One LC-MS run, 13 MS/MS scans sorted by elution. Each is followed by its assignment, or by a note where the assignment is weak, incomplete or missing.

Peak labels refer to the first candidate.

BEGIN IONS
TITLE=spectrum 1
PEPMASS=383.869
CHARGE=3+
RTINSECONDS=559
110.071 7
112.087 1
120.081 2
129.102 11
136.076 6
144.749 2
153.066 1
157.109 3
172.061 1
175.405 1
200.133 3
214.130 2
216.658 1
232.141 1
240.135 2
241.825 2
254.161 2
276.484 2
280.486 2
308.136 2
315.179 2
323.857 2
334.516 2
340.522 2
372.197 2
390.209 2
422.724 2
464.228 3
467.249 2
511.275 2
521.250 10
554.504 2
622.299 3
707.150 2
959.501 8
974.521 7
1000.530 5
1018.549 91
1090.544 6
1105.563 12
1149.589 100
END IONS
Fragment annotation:
464.228  y4
521.250  y5 +G
622.299  y6 +T
157.109  b2 2+ +RR
214.130  b3 2+ +N
315.179  b5 2+ +TT
422.724  b8 2+ +GTG
1000.530  b9 +R
511.275  b4-NH3
1149.589  parent
112.087  R-NH3 immonium
Hits:
1. RRNTTGTGRM, probability 0.90

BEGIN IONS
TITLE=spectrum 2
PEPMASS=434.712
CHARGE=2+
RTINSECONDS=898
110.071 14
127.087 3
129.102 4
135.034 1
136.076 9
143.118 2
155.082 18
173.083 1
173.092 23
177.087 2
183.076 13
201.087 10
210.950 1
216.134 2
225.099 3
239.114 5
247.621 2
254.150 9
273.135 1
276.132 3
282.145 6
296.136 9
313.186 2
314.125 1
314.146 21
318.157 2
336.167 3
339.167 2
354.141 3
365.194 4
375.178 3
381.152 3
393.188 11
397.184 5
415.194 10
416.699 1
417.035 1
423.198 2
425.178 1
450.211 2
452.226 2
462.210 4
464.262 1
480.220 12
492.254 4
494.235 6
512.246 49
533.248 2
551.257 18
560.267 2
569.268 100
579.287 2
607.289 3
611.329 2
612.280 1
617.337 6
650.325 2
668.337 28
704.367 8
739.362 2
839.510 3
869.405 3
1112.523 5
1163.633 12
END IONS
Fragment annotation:
177.087  y2 +SA
314.146  y3 +H
415.194  y4 +T
512.246  y5 +P
569.268  y6 +G
668.337  y7 +V
201.087  b2 +EA
296.136  y3-H2O
397.184  y4-H2O
494.235  y5-H2O
247.621  y5-H2O 2+
551.257  y6-H2O
276.132  y6-H2O 2+
650.325  y7-H2O
183.076  b2-H2O
282.145  b3-H2O
339.167  b4-H2O
173.092  a2
127.087  internal GP-CO
155.082  internal GP
225.099  internal HS
239.114  internal TH
254.150  internal VGP
318.157  internal PTH-H2O
336.167  internal PTH
393.188  internal GPTH
423.198  internal PTHS
110.071  H immonium
Hits:
1. EAVGPTHSA, probability 0.99

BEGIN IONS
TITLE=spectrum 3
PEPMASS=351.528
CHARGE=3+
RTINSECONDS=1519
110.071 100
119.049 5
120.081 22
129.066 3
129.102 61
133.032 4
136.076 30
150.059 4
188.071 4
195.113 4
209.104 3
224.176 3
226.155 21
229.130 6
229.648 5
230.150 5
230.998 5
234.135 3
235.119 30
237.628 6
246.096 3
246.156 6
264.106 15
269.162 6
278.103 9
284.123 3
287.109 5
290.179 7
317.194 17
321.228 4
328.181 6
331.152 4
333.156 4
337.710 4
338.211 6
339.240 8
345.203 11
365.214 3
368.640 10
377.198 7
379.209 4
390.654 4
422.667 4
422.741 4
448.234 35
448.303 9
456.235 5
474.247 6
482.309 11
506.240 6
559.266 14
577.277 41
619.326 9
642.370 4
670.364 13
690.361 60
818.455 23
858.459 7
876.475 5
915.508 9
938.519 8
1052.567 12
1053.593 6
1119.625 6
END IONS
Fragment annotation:
246.156  y2 +RA
317.194  y3 +A
448.234  y4 +M
577.277  y5 +E
690.361  y6 +I
818.455  y7 +K
915.508  y8 +P
235.119  b2 +HP
229.130  y2-NH3
559.266  y5-H2O
345.203  b3-H2O
229.648  b4-H2O 2+
1052.567  parent
226.155  internal PK
339.240  internal PKI
670.364  internal PKIEMA
110.071  H immonium
Hits:
1. HPKIEMARA, probability 0.99

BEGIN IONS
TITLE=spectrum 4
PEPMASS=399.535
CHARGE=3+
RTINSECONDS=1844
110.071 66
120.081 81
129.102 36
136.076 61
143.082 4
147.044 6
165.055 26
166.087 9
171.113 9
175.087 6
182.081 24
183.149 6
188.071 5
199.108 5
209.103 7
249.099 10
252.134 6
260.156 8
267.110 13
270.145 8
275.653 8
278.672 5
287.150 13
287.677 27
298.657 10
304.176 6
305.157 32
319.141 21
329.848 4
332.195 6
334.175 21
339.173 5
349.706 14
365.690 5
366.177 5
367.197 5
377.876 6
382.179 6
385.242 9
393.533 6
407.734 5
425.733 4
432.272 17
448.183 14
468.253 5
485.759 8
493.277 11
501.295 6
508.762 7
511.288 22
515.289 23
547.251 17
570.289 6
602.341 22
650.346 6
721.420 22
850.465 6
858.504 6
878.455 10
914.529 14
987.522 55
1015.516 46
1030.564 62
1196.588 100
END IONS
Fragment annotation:
182.081  y1 +Y
319.141  y2 +H
448.183  y3 +E
547.251  y4 +V
304.176  b2 +FR
432.272  b3 +K
260.156  b4 2+ +S
650.346  b5 +M
878.455  b7 +VE
1015.516  b8 +H
287.150  b2-NH3
501.295  b4-H2O
850.465  a7
987.522  a8
393.533  parent-H2O 3+
1196.588  parent
366.177  internal VEH
110.071  H immonium
120.081  F immonium
136.076  Y immonium
Hits:
1. FRKSMVEHY, probability 0.99

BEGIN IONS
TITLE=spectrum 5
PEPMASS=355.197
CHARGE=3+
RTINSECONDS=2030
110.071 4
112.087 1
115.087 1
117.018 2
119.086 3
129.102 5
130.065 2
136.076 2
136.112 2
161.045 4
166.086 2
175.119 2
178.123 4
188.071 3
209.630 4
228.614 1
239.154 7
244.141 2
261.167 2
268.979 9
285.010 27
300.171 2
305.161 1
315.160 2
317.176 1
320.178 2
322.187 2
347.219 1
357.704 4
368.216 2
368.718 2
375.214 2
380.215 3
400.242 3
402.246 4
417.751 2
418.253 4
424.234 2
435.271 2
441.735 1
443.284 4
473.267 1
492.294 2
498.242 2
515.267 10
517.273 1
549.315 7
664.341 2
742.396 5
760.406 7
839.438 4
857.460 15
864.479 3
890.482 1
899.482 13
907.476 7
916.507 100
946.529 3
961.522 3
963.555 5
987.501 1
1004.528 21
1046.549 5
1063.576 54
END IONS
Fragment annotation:
166.086  y1 +F
322.187  y2 +R
435.271  y3 +L
492.294  y4 +G
549.315  y5 +G
664.341  y6 +D
907.476  y8 +SR
244.141  b2 +RS
400.242  b3 +R
515.267  b4 +D
315.160  b6 2+ +GG
742.396  b7 +L
305.161  y2-NH3
498.242  b4-NH3
1063.576  parent
112.087  R-NH3 immonium
Hits:
1. RSRDGGLRF, probability 0.90

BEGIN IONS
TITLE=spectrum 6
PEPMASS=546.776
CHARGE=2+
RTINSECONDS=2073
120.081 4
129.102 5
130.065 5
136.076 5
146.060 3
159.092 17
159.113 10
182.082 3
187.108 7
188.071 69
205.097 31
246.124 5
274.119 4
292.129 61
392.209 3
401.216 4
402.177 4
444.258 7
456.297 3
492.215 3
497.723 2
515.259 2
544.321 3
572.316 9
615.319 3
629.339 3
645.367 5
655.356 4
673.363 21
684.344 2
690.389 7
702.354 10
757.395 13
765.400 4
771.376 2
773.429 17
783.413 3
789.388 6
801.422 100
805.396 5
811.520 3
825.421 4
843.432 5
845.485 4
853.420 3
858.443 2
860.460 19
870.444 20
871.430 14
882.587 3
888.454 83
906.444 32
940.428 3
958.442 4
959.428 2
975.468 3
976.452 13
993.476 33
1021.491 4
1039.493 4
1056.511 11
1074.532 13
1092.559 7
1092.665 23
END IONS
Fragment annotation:
205.097  y1 +W
292.129  y2 +S
805.396  y6
906.444  y7 +T
993.476  y8 +S
187.108  b2 +VS
444.258  b4 +TR
572.316  b5 +Q
673.363  b6 +T
801.422  b7 +Q
401.216  b7 2+
888.454  b8 +S
274.119  y2-H2O
402.177  y3-H2O
975.468  y8-H2O
976.452  y8-NH3
655.356  b6-H2O
783.413  b7-H2O
392.209  b7-H2O 2+
870.444  b8-H2O
871.430  b8-NH3
159.113  a2
544.321  a5
645.367  a6
773.429  a7
860.460  a8
159.092  W immonium
Hits:
1. VSTRQTQSW, probability 0.99

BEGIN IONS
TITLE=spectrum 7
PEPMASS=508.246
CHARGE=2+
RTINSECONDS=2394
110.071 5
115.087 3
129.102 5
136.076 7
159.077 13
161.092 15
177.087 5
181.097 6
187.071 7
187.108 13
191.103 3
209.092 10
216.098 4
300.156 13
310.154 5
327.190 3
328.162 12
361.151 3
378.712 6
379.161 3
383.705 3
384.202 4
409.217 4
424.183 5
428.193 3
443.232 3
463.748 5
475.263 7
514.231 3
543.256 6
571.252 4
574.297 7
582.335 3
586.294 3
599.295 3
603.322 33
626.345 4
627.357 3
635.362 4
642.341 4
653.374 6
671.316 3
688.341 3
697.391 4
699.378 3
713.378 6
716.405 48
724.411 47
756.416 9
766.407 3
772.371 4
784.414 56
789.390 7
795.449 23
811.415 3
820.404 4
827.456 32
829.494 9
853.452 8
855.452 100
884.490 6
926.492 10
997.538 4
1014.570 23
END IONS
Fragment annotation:
191.103  y2 +TA
328.162  y3 +H
574.297  y5 +FV
789.390  y7 +TN
310.154  y3-H2O
409.217  y4-H2O
209.092  b2-H2O
424.183  b4-H2O
571.252  b5-H2O
300.156  a3
110.071  H immonium
Hits:
1. EPTNFVHTA, probability 0.90
Probably mixed in: DALLQRTQA/2 at m/z 508.28, with b2 187.071, y4 475.263, y5 603.322, y6 716.405, y7 829.494

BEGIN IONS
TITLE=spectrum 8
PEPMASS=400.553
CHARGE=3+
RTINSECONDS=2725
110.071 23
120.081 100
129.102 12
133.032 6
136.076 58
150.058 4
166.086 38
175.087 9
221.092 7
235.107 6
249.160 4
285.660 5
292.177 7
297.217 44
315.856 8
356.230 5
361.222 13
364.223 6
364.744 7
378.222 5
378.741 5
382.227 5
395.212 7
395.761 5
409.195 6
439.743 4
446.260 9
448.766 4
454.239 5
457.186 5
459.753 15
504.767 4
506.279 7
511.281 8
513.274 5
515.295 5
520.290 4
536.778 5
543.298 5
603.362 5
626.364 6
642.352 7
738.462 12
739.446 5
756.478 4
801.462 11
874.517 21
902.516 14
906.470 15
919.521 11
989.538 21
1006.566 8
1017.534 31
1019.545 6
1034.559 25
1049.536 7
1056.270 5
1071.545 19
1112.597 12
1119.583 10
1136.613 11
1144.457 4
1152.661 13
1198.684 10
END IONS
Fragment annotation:
166.086  y1 +F
1071.545  y8
515.295  b4
756.478  b6 +KL
378.741  b6 2+
919.521  b7 +Y
1034.559  b8 +D
626.364  b5-NH3
738.462  b6-H2O
739.446  b6-NH3
902.516  b7-NH3
1017.534  b8-NH3
1006.566  a8
120.081  F immonium
136.076  Y immonium
Hits:
1. KTREKLYDF, probability 0.99

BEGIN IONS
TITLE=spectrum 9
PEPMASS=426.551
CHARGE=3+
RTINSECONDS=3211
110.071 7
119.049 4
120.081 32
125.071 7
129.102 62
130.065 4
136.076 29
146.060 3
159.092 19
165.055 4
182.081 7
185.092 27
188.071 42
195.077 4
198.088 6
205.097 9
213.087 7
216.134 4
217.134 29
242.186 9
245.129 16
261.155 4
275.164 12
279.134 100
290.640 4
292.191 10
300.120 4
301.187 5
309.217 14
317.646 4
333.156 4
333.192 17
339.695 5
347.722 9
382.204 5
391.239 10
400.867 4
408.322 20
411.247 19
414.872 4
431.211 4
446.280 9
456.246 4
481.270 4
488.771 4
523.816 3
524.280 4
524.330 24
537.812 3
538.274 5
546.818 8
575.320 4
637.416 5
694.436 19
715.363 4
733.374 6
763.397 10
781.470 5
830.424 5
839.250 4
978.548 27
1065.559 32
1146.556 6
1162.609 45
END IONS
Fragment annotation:
205.097  y1 +W
333.192  y2 +K
446.280  y3 +I
575.320  y4 +E
763.397  y6 +ST
382.204  y6 2+
1065.559  y9 +SSK
1162.609  y10 +P
213.087  b2 +DP
300.120  b3 +S
524.280  y9-H2O 2+
195.077  b2-H2O
185.092  a2
431.211  internal STEI
159.092  W immonium
Hits:
1. DPSSKSTEIKW, probability 0.99

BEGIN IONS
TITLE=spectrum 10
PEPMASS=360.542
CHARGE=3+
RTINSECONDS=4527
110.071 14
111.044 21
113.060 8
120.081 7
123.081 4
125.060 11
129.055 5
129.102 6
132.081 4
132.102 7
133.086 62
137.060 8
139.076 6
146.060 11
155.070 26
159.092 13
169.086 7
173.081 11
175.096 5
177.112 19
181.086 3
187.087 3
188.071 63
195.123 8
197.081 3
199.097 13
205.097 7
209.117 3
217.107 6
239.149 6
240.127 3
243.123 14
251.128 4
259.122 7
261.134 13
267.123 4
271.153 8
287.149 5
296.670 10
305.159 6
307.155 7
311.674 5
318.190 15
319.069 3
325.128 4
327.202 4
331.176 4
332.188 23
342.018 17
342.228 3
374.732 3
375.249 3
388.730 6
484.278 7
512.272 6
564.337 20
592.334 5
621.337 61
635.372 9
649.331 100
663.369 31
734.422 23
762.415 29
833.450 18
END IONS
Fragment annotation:
205.097  y1 +W
240.127  b4 2+
592.334  b5 +L
296.670  b5 2+
663.369  b6 +A
332.188  b6 2+
388.730  b7 2+ +I
187.087  y1-H2O
564.337  a5
635.372  a6
110.071  H immonium
159.092  W immonium
Hits:
1. HARNLAIVW, probability 0.75
2. HARNLALVW, probability 0.15

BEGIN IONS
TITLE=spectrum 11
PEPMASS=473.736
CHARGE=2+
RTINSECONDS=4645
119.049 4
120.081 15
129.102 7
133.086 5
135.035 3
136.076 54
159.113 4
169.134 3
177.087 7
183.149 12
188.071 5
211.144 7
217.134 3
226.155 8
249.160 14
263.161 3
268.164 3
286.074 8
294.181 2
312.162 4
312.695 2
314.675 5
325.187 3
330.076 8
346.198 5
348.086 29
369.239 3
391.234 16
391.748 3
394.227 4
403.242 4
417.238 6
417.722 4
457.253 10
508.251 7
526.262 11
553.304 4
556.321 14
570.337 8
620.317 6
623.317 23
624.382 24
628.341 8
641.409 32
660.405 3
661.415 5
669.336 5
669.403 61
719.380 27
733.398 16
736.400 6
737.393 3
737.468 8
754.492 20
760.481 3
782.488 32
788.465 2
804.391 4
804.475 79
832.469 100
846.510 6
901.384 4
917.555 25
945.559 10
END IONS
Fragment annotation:
177.087  y2 +SA
325.187  b3 +NPI
526.262  b5 +SN
623.317  b6 +P
508.251  b5-H2O
120.081  F immonium
Hits:
1. NPISNPFSA, probability 0.90

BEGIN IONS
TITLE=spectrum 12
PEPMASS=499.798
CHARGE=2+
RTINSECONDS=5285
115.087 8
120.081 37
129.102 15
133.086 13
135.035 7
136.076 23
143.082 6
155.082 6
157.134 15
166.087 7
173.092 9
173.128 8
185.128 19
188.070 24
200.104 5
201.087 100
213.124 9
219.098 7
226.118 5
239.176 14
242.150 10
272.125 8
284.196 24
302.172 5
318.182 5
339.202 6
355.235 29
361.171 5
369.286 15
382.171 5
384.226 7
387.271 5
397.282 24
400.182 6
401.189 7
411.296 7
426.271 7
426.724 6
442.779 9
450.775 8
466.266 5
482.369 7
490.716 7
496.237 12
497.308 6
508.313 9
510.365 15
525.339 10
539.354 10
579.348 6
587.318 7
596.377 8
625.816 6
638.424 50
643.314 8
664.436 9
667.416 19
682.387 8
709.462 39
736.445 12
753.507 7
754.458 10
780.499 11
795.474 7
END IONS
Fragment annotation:
219.098  y2 +EA
361.171  y4 +AA
185.128  b2 +LA
284.196  b3 +V
397.282  b4 +L
510.365  b5 +L
638.424  b6 +Q
709.462  b7 +A
780.499  b8 +A
201.087  y2-H2O
272.125  y3-H2O
157.134  a2
369.286  a4
482.369  a5
355.235  internal LLQ
384.226  internal LQAA
400.182  internal QAAE
426.271  internal LLQA
Hits:
1. LAVLLQAAEA, probability 0.99

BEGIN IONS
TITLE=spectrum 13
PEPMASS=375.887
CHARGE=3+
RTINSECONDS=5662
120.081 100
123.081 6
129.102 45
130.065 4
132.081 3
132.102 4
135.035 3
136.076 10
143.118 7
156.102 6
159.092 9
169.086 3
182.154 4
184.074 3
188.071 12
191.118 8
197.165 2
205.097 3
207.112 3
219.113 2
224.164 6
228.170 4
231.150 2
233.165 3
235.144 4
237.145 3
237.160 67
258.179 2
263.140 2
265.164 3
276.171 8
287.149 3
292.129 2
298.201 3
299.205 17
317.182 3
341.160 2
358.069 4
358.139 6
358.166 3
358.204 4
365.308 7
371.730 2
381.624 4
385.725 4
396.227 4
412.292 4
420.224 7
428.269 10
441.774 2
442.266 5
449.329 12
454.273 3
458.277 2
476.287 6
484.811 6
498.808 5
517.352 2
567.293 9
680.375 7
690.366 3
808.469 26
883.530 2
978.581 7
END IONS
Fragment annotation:
205.097  y1 +W
292.129  y2 +S
420.224  y3 +K
567.293  y4 +F
680.375  y5 +L
808.469  y6 +K
454.273  y7 2+ +V
978.581  y8 +A
219.113  b2 +FA
396.227  y6-NH3 2+
428.269  b4-H2O
191.118  a2
299.205  internal AVK
412.292  internal AVKL
476.287  internal LFKS
517.352  internal KLFK
120.081  F immonium
159.092  W immonium
Hits:
1. FAVKLFKSW, probability 0.99

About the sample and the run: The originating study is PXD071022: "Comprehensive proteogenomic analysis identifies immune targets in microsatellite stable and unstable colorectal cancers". Biological source: Homo sapiens. Recorded for this sample: material: primary tumor tissue (colon); clinical group: colorectal adenocarcinoma; extract: HLA class I peptides (W6/32 immunoprecipitation). No protease step here; the peptides were measured undigested. The data come from Orbitrap Ascend.